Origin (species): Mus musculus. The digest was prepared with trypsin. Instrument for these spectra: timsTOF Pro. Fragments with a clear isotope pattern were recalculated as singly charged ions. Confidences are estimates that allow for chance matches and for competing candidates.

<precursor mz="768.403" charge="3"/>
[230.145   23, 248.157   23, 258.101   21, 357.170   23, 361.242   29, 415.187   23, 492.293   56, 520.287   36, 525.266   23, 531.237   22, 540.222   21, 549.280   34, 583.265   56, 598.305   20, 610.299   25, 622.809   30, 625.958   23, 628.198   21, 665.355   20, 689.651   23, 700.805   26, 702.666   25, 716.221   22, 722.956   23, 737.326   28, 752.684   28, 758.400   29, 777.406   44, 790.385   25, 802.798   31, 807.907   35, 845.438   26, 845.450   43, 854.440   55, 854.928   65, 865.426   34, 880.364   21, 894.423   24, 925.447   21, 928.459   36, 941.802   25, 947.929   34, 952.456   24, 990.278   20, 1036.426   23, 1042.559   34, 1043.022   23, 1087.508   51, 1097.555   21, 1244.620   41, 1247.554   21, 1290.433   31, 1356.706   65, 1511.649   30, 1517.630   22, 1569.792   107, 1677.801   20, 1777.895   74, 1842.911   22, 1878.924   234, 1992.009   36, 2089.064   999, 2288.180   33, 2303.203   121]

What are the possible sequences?
TLPITAHPEVFGLHENADITK [near certain, 99%]

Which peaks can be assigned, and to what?
230.145: y2-H2O, 248.157: y2, 361.242: y3, 520.287: internal PITAH, 549.280: y10++, 622.809: y11++, 790.385: y7, 1097.555: y10, 1244.620: y11, 1569.792: y14, 1777.895: y16, 1878.924: y17, 1992.009: y18, 2089.064: y19, 2303.203: p

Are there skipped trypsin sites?
Missed cleavages: none.

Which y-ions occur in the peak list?
y2, y3, y7, y10, y11, y14, y16, y17, y18 and y19.

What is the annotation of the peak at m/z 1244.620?
Assignment for m/z 1244.620: y11, i.e. the last 11 residues (FGLHENADITK), charge 1+.